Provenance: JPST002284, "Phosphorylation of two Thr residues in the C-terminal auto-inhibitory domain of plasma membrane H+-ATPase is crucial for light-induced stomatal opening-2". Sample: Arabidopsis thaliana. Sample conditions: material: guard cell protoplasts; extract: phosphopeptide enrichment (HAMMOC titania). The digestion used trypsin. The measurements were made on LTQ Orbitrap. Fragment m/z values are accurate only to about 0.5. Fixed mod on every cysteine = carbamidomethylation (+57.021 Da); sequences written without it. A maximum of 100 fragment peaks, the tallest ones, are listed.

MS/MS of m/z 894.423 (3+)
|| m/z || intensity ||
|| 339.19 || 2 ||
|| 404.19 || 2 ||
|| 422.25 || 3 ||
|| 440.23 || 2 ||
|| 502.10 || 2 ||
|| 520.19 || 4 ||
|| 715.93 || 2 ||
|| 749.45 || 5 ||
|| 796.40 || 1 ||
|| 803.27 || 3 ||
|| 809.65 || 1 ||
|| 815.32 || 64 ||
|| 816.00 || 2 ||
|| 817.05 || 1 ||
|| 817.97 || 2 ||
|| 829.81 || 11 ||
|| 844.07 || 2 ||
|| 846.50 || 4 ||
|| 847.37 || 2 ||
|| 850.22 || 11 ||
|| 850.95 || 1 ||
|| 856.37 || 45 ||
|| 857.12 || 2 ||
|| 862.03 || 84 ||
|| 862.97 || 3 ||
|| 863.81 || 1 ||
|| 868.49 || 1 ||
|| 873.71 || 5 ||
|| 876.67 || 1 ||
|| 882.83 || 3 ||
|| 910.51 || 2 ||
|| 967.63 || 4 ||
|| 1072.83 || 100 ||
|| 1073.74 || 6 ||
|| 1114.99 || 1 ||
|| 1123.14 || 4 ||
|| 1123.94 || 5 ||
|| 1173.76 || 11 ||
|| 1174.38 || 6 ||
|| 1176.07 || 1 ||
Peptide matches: {"S(ph)APTTPINQNAAAAFAAVSEEERQK": "moderate, 75%", "SAPTT(ph)PINQNAAAAFAAVSEEERQK": "very weak, 5%", "SAPT(ph)TPINQNAAAAFAAVSEEERQK": "very weak, 5%"}
Peaks accounted for for the leading candidate:
* 1072.83 = y20++
* 862.03 = prec-H3PO4+++
* 815.32 = y23+++
* 1173.76 = y22++
* 1123.14 = y21++
* 967.63 = y18++
* 846.50 = y16++
* 520.19 = b5-H2O+
* 910.51 = y17++
* 440.23 = b5-H3PO4+
* 339.19 = b4-H3PO4+